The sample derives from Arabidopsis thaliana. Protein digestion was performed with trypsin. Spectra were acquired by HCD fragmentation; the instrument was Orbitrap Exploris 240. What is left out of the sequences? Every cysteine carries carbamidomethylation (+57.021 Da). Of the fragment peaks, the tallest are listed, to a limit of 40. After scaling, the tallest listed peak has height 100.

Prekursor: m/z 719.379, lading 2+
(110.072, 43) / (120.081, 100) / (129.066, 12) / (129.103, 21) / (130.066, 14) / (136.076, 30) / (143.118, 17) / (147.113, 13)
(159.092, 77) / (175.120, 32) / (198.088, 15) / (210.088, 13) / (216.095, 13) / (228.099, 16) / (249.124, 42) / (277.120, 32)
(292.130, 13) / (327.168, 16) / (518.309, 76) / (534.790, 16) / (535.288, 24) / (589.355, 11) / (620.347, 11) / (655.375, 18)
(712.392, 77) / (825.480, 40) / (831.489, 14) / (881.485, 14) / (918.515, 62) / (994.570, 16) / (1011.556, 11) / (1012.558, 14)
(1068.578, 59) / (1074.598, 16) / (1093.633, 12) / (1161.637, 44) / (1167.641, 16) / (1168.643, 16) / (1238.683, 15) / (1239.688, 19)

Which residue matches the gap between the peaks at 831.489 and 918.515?
The match is serine (S): gap 87.026, residue mass 87.032.

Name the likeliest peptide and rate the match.
FESGVSLEVIAMR
Conf.: very high, 99%
Close rivals: nothing close

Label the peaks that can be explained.
y1 175.120
y5 589.355
y7 831.489
y8 918.515
y10 1074.598
y11 1161.637
b2 277.120
a2 249.124
imm(F) 120.081

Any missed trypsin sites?
No site was missed.

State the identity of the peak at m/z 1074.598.
The signal at m/z 1074.598 is annotated y10: the last 10 residues (GVSLEVIAMR), charge 1+.